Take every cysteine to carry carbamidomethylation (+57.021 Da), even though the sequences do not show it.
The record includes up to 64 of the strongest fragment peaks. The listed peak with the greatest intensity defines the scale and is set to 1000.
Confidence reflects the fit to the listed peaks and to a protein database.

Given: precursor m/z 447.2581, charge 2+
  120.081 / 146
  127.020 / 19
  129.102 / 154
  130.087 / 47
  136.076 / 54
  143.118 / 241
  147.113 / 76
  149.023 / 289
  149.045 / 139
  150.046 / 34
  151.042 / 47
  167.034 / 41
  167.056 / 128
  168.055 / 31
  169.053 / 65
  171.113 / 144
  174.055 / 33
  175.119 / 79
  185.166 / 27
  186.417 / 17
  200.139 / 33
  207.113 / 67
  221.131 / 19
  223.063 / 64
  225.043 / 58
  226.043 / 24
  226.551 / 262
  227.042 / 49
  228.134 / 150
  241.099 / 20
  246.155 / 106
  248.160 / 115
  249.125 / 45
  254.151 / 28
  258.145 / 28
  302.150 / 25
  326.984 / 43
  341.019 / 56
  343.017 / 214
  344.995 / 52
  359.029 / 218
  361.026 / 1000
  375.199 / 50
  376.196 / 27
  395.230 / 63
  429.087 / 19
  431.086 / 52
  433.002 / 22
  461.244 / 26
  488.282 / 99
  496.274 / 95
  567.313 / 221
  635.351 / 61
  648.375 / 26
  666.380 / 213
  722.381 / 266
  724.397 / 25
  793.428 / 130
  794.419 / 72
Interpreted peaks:
147.113  y1
248.160  y2
395.230  y3
496.274  y4
567.313  y5
666.380  y6
228.134  b3
129.102  y1-H2O
130.087  y1-NH3
648.375  y6-H2O
200.139  a3
120.081  F immonium
Proposed sequence: GGIVATFTK
Assignment confidence: high, 99%
Molecular formula: C41H68N10O12
Theoretical neutral mass: 892.5018 Da
Cleavages seen: 6 of 8
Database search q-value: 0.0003
Observed mass: 892.502 Da
Order not fixed by the main ion series: G1-I3
Probable second peptide in the scan: VASFLEAR/2 at m/z 446.75, with b2 171.113, y1 175.119, y2 246.155, b3 258.145, y3 375.199, y4 488.282, y5 635.351, y6 722.381

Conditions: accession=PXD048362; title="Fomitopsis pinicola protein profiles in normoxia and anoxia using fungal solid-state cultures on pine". This sample is of Fomitopsis pinicola origin. Proteins were subjected to digestion with trypsin. The spectra were recorded on Orbitrap Exploris 480.